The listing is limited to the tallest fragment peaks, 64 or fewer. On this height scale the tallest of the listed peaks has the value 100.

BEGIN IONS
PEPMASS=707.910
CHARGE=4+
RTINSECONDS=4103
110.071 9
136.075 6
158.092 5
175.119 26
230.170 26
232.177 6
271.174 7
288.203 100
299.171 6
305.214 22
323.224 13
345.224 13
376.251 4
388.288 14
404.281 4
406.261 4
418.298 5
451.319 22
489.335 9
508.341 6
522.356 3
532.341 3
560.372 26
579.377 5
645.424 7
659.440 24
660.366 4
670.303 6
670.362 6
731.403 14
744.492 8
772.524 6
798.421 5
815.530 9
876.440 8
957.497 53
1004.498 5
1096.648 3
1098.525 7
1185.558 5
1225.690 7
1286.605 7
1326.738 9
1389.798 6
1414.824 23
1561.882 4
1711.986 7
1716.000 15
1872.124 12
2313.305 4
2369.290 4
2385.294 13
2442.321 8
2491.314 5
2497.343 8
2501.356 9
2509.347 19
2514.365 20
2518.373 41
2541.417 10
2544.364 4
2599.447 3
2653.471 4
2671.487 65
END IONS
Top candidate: [+304.2071]-TK[+304.2071]EEETLK[+304.2071]PESQLDLR (confident)
Calculated monoisotopic mass: 2827.6113 Da
Matched intensity: 35%
Cleavages seen: 10 of 15
Measured neutral mass: 2827.611 Da
Residues whose order the peaks leave open: K2-E4, P9-E10, S11-Q12, L13-D14
Annotation: 175.119: y1, 288.203: y2, 731.403: y6, 957.497: y8, 1389.798: y9, 406.261: b1, 1096.648: b4, 1225.690: b5, 1326.738: b6, 1872.124: b8, 2313.305: b12, 2541.417: b14, 158.092: y1-NH3, 271.174: y2-NH3, 670.303: int. PESQLD, 305.214: intact tag
Probably mixed in: [+304.2071]-QVLVAPGNAGTAC[+57.0215]AGK[+304.2071] [z=3] - 451.319: y1, 508.341: y2, 532.341: b2, 579.377: y3, 645.424: b3, 744.492: b4, 815.530: b5

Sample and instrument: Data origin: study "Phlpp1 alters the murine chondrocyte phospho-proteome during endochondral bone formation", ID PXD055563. Sample: Mus musculus. Sample conditions: material: chondrocytes; extract: total protein (unenriched); fraction: 12. The digestion used trypsin. Instrument: Orbitrap Fusion Lumos.